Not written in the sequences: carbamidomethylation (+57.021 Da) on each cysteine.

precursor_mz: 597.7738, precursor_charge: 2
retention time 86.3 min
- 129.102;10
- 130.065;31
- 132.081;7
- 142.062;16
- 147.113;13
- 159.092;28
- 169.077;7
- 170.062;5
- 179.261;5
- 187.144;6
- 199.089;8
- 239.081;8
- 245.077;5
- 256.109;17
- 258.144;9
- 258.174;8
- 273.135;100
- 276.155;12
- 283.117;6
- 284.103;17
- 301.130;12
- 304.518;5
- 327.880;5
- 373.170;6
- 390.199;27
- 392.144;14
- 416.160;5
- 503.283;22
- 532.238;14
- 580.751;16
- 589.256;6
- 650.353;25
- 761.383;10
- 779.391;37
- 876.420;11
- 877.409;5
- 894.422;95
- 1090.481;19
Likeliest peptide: NWDEFLNEK
Confidence in the match: 99%
Chemical formula: C54H75N13O18 | Theoretical neutral mass: 1193.5353 Da | Precursor mass error: -1.9 ppm | Matched intensity: 72% | Cleavages seen: 7 of 8 | Protein: Carbonic anhydrase (RvY_08659-1, A0A1D1V8W4) | Position in protein: 317-325 | Organism: Ramazzottius varieornatus
Peaks accounted for: 129.102 (y1-H2O); 147.113 (y1); 159.092 (imm W); 245.077 (internal-DE); 258.144 (y2-H2O); 273.135 (a2); 276.155 (y2); 283.117 (b2-H2O); 284.103 (b2-NH3); 301.130 (b2); 373.170 (y3-NH3); 390.199 (y3); 392.144 (internal-DEF); 416.160 (b3); 503.283 (y4); 532.238 (y8-NH3²⁺); 650.353 (y5); 761.383 (y6-H2O); 779.391 (y6); 894.422 (y7)

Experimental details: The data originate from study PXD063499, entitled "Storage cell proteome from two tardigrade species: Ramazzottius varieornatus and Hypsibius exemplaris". The study's record names Ramazzottius varieornatus and Hypsibius exemplaris. Storage cells from 100 starved adults per replicate isolated in HBSS, filtered (35 µm), processed with iST kit (lysis, trypsin digestion); nanoLC C18 120 min gradient, Orbitrap Exploris 480 with FAIMS (CV -45/-60), DDA HCD. The sample: material: storage cells; treatment: starved 48 h. The protease here was trypsin. Setup: Orbitrap Exploris 480, HCD.